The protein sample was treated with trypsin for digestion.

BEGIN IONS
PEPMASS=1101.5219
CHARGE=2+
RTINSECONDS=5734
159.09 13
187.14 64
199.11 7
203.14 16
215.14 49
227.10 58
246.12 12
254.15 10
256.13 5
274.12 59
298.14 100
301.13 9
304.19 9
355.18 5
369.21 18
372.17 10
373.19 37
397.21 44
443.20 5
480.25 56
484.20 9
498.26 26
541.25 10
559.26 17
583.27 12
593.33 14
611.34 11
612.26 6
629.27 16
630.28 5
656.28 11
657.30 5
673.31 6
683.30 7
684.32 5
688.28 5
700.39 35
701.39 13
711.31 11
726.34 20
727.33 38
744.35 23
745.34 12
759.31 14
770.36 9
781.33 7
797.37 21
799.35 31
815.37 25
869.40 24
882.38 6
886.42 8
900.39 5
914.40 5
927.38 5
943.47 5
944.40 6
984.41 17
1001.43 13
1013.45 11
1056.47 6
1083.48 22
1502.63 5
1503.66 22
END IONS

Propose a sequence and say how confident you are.
SWVWNAAADVSEGEPEAVTLA
P(correct): 0.99

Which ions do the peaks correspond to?
203.14 → y2 +LA
304.19 → y3 +T
700.39 → y7
274.12 → b2 +SW
373.19 → b3 +V
559.26 → b4 +W
673.31 → b5 +N
744.35 → b6 +A
815.37 → b7 +A
886.42 → b8 +A
1001.43 → b9 +D
1502.63 → b14
355.18 → b3-H2O
541.25 → b4-H2O
656.28 → b5-NH3
726.34 → b6-H2O
727.33 → b6-NH3
797.37 → b7-H2O
869.40 → b8-NH3
984.41 → b9-NH3
1083.48 → b10-NH3
246.12 → a2
298.14 → int. PEA
372.17 → int. WNA
397.21 → int. PEAV
498.26 → int. PEAVT
611.34 → int. PEAVTL
159.09 → Imm-W

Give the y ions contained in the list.
y2, y3 and y7.

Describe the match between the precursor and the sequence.
The expected m/z is 1101.5211, making the error +0.7 ppm.

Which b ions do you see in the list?
b2, b3, b4, b5, b6, b7, b8, b9 and b14.

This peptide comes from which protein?
RanBD1 domain-containing protein (SMACR_01879, A0A8S8ZYP0), residues 181 to 201.